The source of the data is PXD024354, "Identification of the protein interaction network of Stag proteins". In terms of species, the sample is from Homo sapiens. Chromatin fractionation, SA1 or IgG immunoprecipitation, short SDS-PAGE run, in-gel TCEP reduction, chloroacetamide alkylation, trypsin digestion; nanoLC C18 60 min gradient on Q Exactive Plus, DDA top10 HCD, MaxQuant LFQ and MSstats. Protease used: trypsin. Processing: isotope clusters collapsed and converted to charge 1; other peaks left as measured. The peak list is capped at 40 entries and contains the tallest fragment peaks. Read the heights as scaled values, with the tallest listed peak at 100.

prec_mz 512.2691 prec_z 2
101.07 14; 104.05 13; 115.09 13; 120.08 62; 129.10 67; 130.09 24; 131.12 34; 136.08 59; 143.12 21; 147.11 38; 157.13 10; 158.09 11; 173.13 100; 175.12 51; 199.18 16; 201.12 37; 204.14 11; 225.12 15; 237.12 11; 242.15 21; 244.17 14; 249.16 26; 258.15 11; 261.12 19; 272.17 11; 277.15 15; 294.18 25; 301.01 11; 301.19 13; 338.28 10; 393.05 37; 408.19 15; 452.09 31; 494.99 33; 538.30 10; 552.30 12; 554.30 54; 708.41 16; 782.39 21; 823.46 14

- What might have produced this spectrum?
  1. IQPMPYFK - 99%

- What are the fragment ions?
  101.07 (Q immonium); 104.05 (M immonium); 120.08 (F immonium); 129.10 (y(1)-H2O); 130.09 (y(1)-NH3); 136.08 (Y immonium); 147.11 (y(1)); 225.12 (b(2)-NH3); 242.15 (b(2)); 277.15 (y(2)-NH3); 294.18 (y(2)); 408.19 (internal PYF); 554.30 (y(4)); 782.39 (y(6))

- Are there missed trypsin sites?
  There are none.

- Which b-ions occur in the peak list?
  b2.

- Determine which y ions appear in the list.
  y1, y2, y4 and y6.

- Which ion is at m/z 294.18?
  Ion y(2) is the peak at m/z 294.18: the last 2 residues (FK), charge 1+.